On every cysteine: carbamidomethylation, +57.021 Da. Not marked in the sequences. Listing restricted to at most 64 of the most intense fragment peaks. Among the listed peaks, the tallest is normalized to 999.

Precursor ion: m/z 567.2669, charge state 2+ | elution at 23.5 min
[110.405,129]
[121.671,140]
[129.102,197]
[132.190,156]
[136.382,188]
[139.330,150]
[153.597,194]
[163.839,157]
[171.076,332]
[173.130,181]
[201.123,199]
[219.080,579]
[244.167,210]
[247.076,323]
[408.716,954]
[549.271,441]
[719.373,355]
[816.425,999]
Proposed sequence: DMAPGLGSETR
ID confidence: fairly high
Modified residues: none | Calculated monoisotopic mass: 1132.5183 Da | Precursor error: +0.9 ppm | Explained intensity: 62% | Bonds covered: 4 of 10 | Species: Homo sapiens | Precursor neutral mass: 1132.519 Da | Order not fixed by the main ion series: D1-M2, G5-L6, G7-R11
Ion assignments: 549.271 (y5), 719.373 (y7), 816.425 (y8), 408.716 (y8++), 247.076 (b2), 219.080 (a2)

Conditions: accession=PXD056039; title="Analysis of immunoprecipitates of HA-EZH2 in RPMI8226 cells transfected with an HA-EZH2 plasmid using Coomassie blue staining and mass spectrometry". The sample is from Homo sapiens. Experimental condition: strain: RPMI8226; material: myeloma cell line immunoprecipitate; genotype: transfected with HA-EZH2 plasmid; treatment: anti-HA immunoprecipitation (bait HA-EZH2); extract: anti-HA immunoprecipitate, SDS-PAGE gel band, trypsin digest. Peptides were generated by digestion with trypsin. How were the spectra acquired? On LTQ Orbitrap, using HCD.